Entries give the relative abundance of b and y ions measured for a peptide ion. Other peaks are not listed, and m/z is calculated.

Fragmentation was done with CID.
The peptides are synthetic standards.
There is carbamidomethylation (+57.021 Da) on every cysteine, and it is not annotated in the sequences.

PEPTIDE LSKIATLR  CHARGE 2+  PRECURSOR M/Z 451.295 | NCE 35
175.1190, 5.60 y1
201.1234, 11.30 b2
257.1734, 0.12 b5²⁺
287.1896, 0.34 y5²⁺
288.2030, 3.00 y2
307.6972, 0.12 b6²⁺
329.2183, 13.13 b3
351.2371, 68.26 y6²⁺
364.2393, 0.25 b7²⁺
389.2507, 13.66 y3
394.7531, 43.21 y7²⁺
442.3024, 100.00 b4
460.2878, 77.15 y4
513.3395, 4.87 b5
573.3719, 93.51 y5
614.3872, 1.39 b6
701.4669, 16.85 y6
727.4713, 2.38 b7
788.4988, 6.49 y7

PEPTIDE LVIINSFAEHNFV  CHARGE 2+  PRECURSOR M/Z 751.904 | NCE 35
213.1598, 1.41 b2
265.1547, 1.82 y2
326.2438, 8.97 b3
379.1976, 0.75 y3
439.3279, 5.60 b4
475.7220, 0.06 y8²⁺
516.2565, 7.54 y4
532.7434, 0.35 y9²⁺
553.3708, 4.22 b5
562.8086, 1.53 b10²⁺
589.2855, 1.60 y10²⁺
619.8300, 14.69 b11²⁺
640.4028, 3.10 b6
645.2991, 15.95 y5
645.8275, 15.95 y11²⁺
693.3643, 100.00 b12²⁺
695.3617, 2.29 y12²⁺
716.3362, 13.04 y6
787.4713, 2.99 b7
858.5084, 2.70 b8
863.4046, 8.90 y7
950.4366, 13.98 y8
987.5510, 3.78 b9
1064.4796, 25.29 y9
1124.6099, 3.45 b10
1177.5636, 15.27 y10
1238.6528, 6.74 b11
1290.6477, 11.17 y11
1385.7212, 0.76 b12
1389.7162, 0.14 y12

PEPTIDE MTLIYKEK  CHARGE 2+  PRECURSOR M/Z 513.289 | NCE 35
147.1128, 0.79 y1
233.0954, 22.67 b2
276.1554, 5.41 y2
284.1605, 0.60 y4²⁺
340.7025, 0.81 y5²⁺
346.1795, 15.88 b3
397.2445, 36.13 y6²⁺
404.2504, 10.46 y3
440.2359, 0.78 b7²⁺
447.7684, 31.86 y7²⁺
459.2636, 8.87 b4
567.3137, 89.89 y4
622.3269, 2.98 b5
680.3978, 75.78 y5
750.4219, 2.19 b6
793.4818, 100.00 y6
879.4645, 12.32 b7
894.5295, 32.84 y7

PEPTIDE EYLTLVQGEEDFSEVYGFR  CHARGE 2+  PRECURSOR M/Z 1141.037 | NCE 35
379.2088, 11.28 y3
507.2449, 2.39 b4
542.2722, 22.61 y4
560.2589, 11.69 y9²⁺
620.3290, 2.98 b5
641.3406, 27.76 y5
719.3974, 5.94 b6
770.3832, 36.87 y6
831.3757, 2.36 y14²⁺
847.4560, 5.79 b7
857.4152, 40.89 y7
904.4775, 7.39 b8
938.4416, 9.21 y16²⁺
994.9836, 10.39 y17²⁺
1004.4836, 25.34 y8
1033.5200, 32.35 b9
1076.5153, 5.53 y18²⁺
1119.5105, 32.69 y9
1248.5531, 43.97 y10
1277.5896, 29.15 b11
1377.5957, 17.49 y11
1434.6172, 100.00 y12
1511.6901, 21.09 b13
1562.6758, 41.11 y13
1640.7327, 23.61 b14
1661.7441, 14.09 y14
1739.8010, 23.02 b15
1774.8282, 8.07 y15
1875.8760, 4.80 y16

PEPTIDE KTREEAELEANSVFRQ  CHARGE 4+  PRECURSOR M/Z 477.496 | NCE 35
147.0764, 1.56 y1
152.0924, 0.04 y2²⁺
172.4361, 0.08 b4³⁺
215.4503, 0.16 b5³⁺
225.6266, 3.75 y3²⁺
230.1499, 0.62 b2
239.1293, 0.30 b6³⁺
258.1505, 0.55 b4²⁺
275.1608, 4.64 y4²⁺
282.1435, 0.13 b7³⁺
303.1775, 4.01 y2
318.6768, 2.92 y5²⁺
319.8382, 0.18 b8³⁺
322.6718, 0.61 b5²⁺
358.1903, 1.35 b6²⁺
362.8524, 0.82 b9³⁺
375.6983, 2.05 y6²⁺
386.5314, 2.09 b10³⁺
411.2169, 0.85 y7²⁺
422.7116, 1.26 b7²⁺
424.5457, 5.01 b11³⁺
450.2459, 100.00 y3
453.5564, 28.93 b12³⁺
475.7382, 0.23 y8²⁺
479.2536, 1.44 b8²⁺
486.5792, 14.01 b13³⁺
515.2936, 0.35 b4
532.2802, 0.17 y9²⁺
535.6020, 3.75 b14³⁺
543.7749, 20.89 b9²⁺
549.3143, 12.04 y4
579.2935, 21.30 b10²⁺
587.6357, 15.66 b15³⁺
593.6271, 1.75 y15³⁺
596.8015, 0.62 y10²⁺
632.3200, 0.22 y11²⁺
636.3149, 32.30 b11²⁺
636.3464, 32.30 y5
644.3362, 0.82 b5
679.8309, 54.74 b12²⁺
715.3734, 0.31 b6
729.3652, 4.52 b13²⁺
750.3893, 0.26 y6
761.3626, 0.15 y13²⁺
821.4265, 0.13 y7
839.4132, 0.03 y14²⁺
844.4159, 0.34 b7
889.9370, 0.03 y15²⁺
957.5000, 0.16 b8
1086.5426, 0.03 b9

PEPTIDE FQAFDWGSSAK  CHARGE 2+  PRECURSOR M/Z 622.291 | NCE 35
218.1499, 0.38 y2
276.1343, 34.08 b2
305.1819, 1.54 y3
347.1714, 15.49 b3
392.2140, 2.16 y4
449.2087, 8.60 y8²⁺
449.2354, 8.60 y5
494.2398, 4.71 b4
548.7565, 3.98 y10²⁺
609.2667, 8.76 b5
635.3148, 13.71 y6
750.3417, 14.93 y7
795.3461, 2.19 b6
852.3675, 1.07 b7
897.4101, 30.52 y8
939.3995, 1.12 b8
968.4472, 100.00 y9
1026.4315, 0.52 b9
1096.5059, 0.58 y10
1097.4686, 1.66 b10

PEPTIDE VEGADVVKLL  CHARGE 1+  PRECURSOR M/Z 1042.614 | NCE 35
357.1768, 1.03 b4
373.2809, 8.56 y3
472.2038, 11.72 b5
472.3493, 11.72 y4
571.2722, 21.89 b6
571.4178, 21.89 y5
670.3406, 23.57 b7
686.4447, 1.17 y6
757.4818, 0.42 y7
798.4356, 12.18 b8
814.5033, 8.91 y8
911.5197, 100.00 b9
943.5459, 0.59 y9

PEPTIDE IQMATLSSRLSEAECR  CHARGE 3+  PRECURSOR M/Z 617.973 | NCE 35
175.1190, 0.20 y1
242.1499, 9.22 b2
268.1183, 0.28 y4²⁺
335.1496, 1.19 y2
373.1904, 1.97 b3
376.1556, 0.25 y6²⁺
444.2275, 2.17 b4
464.1922, 1.22 y3
494.7658, 2.69 b9²⁺
510.7482, 1.33 y8²⁺
535.2293, 1.94 y4
545.2752, 3.09 b5
551.3079, 2.02 b10²⁺
554.2642, 3.25 y9²⁺
594.8239, 4.20 b11²⁺
597.7802, 6.72 y10²⁺
654.3223, 4.40 y11²⁺
658.3593, 1.31 b6
659.3452, 1.53 b12²⁺
664.2719, 1.28 y5
694.8638, 0.94 b13²⁺
704.8461, 12.07 y12²⁺
740.3646, 20.40 y13²⁺
745.3913, 1.36 b7
751.3040, 3.44 y6
759.3851, 2.11 b14²⁺
805.8849, 100.00 y14²⁺
832.4233, 1.11 b8
839.4004, 1.67 b15²⁺
864.3880, 0.86 y7
869.9142, 3.84 y15²⁺
988.5244, 0.59 b9
1020.4891, 0.37 y8
1101.6085, 0.10 b10
1107.5211, 0.26 y9
1188.6405, 0.07 b11

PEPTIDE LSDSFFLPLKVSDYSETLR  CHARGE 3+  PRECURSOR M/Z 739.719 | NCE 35
288.2030, 1.28 y2
303.1663, 0.86 y5²⁺
316.1503, 2.85 b3
389.2507, 3.60 y3
403.1823, 4.73 b4
442.2114, 1.16 y7²⁺
485.7274, 5.26 y8²⁺
518.2933, 12.33 y4
535.2617, 2.09 y9²⁺
550.2507, 13.82 b5
574.8212, 2.50 b10²⁺
599.3091, 9.16 y10²⁺
605.3253, 30.25 y5
624.3553, 9.97 b11²⁺
655.8512, 4.79 y11²⁺
667.8714, 11.98 b12²⁺
697.3192, 17.66 b6
704.3776, 100.00 y12²⁺
725.3848, 19.75 b13²⁺
760.9196, 36.45 y13²⁺
768.3887, 27.61 y6
806.9165, 11.38 b14²⁺
810.4033, 20.12 b7
834.4538, 72.71 y14²⁺
850.4325, 2.81 b15²⁺
883.4156, 21.52 y7
907.9880, 32.13 y15²⁺
914.9538, 1.02 b16²⁺
951.5040, 29.86 y16²⁺
965.4777, 3.26 b17²⁺
970.4476, 20.43 y8
1009.0175, 58.40 y17²⁺
1020.5400, 3.87 b9
1052.5334, 25.27 y18²⁺
1069.5160, 7.02 y9
1148.6350, 3.08 b10
1247.7035, 0.62 b11
1334.7355, 0.87 b12
1449.7625, 0.70 b13
1612.8257, 0.22 b14
1828.9004, 0.25 b16

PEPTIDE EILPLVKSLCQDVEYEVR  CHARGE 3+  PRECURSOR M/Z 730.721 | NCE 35
243.1339, 4.32 b2
274.1874, 2.04 y2
283.6503, 0.24 y4²⁺
348.1716, 0.28 y5²⁺
356.2180, 3.79 b3
397.2627, 0.82 b7²⁺
403.2299, 2.37 y3
453.2708, 0.84 b4
455.2193, 0.79 y7²⁺
497.3208, 0.52 b9²⁺
519.2485, 2.69 y8²⁺
566.2933, 10.23 y4
566.3548, 10.23 b5
577.3361, 3.55 b10²⁺
599.2639, 8.07 y9²⁺
641.3654, 4.75 b11²⁺
665.4232, 4.27 b6
695.3359, 19.42 y5
698.8788, 6.27 b12²⁺
699.3219, 6.27 y11²⁺
748.4131, 2.84 b13²⁺
763.3694, 28.39 y12²⁺
793.5182, 0.56 b7
794.4043, 5.28 y6
812.9036, 12.60 y13²⁺
812.9344, 12.60 b14²⁺
869.4456, 3.78 y14²⁺
880.5502, 0.94 b8
894.4661, 1.65 b15²⁺
909.4312, 7.71 y7
917.9720, 100.00 y15²⁺
958.9873, 1.62 b16²⁺
974.5140, 21.14 y16²⁺
993.6343, 1.42 b9
1008.5215, 1.72 b17²⁺
1031.0560, 0.57 y17²⁺
1037.4899, 2.37 y8
1153.6649, 0.32 b10
1197.5205, 0.89 y9
1281.7235, 0.15 b11
1310.6045, 0.08 y10
1396.7505, 0.08 b12
1397.6366, 0.23 y11
1495.8188, 0.06 b13
1525.7316, 0.02 y12

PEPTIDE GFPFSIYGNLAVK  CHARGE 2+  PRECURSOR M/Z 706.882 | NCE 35
205.0972, 0.21 b2
246.1812, 1.36 y2
302.1499, 0.81 b3
317.2183, 1.32 y3
430.3024, 1.69 y4
439.2607, 0.07 y8²⁺
449.2183, 1.14 b4
482.7767, 0.22 y9²⁺
536.2504, 2.58 b5
544.3453, 2.33 y5
556.3110, 0.04 y10²⁺
601.3668, 12.09 y6
604.8373, 100.00 y11²⁺
649.3344, 9.88 b6
678.3715, 1.52 y12²⁺
764.4301, 21.77 y7
812.3978, 6.77 b7
869.4192, 1.39 b8
877.5142, 4.75 y8
964.5462, 7.32 y9
983.4622, 0.56 b9
1096.5463, 1.80 b10
1111.6146, 2.28 y10
1167.5834, 2.83 b11
1208.6674, 3.19 y11
1266.6517, 4.79 b12
1355.7358, 0.06 y12

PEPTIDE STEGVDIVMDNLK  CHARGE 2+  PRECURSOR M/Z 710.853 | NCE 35
260.1969, 3.27 y2
318.1296, 2.56 b3
360.1915, 0.65 y6²⁺
374.2398, 7.35 y3
375.1510, 6.15 b4
474.2195, 16.20 b5
474.2469, 16.20 y8²⁺
489.2667, 20.91 y4
552.2919, 0.99 y10²⁺
589.2464, 9.91 b6
616.8132, 4.39 y11²⁺
620.3073, 30.37 y5
667.3370, 11.98 y12²⁺
702.3304, 100.00 b7
719.3756, 24.29 y6
801.3989, 8.17 b8
832.4597, 10.09 y7
932.4393, 6.17 b9
947.4866, 31.20 y8
1046.5551, 1.70 y9
1047.4663, 8.57 b10
1103.5765, 5.86 y10
1161.5093, 2.64 b11
1232.6191, 1.74 y11
1274.5933, 0.86 b12

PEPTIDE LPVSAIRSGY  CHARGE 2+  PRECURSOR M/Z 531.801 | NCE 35
182.0812, 6.46 y1
211.1441, 11.85 b2
239.1026, 0.65 y2
298.1635, 0.34 y5²⁺
310.2125, 9.09 b3
326.1347, 2.13 y3
369.2371, 2.27 b7²⁺
377.1981, 0.39 y7²⁺
397.2445, 4.00 b4
412.7531, 1.38 b8²⁺
426.7323, 7.86 y8²⁺
441.2638, 6.95 b9²⁺
468.2816, 7.87 b5
475.2587, 100.00 y9²⁺
482.2358, 12.42 y4
581.3657, 3.34 b6
595.3198, 24.48 y5
666.3569, 18.18 y6
737.4669, 4.92 b7
753.3890, 64.55 y7
824.4988, 0.89 b8
852.4574, 31.88 y8
881.5203, 9.17 b9
949.5101, 6.46 y9

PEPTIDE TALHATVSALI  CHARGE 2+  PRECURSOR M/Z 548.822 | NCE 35
173.0921, 0.22 b2
245.1860, 7.29 y2
247.6397, 0.04 b5²⁺
286.1761, 0.16 b3
298.1635, 0.12 b6²⁺
316.2231, 1.21 y3
347.6978, 0.04 b7²⁺
391.2138, 0.25 b8²⁺
403.2551, 5.51 y4
423.2350, 0.89 b4
426.7323, 21.58 b9²⁺
462.7793, 0.31 y9²⁺
483.2744, 100.00 b10²⁺
494.2722, 0.88 b5
498.2979, 0.23 y10²⁺
502.3235, 1.63 y5
595.3198, 2.19 b6
603.3712, 0.54 y6
674.4083, 0.25 y7
694.3882, 9.23 b7
781.4203, 3.94 b8
811.4672, 0.41 y8
852.4574, 31.13 b9
924.5513, 0.63 y9
965.5414, 22.09 b10
995.5884, 0.03 y10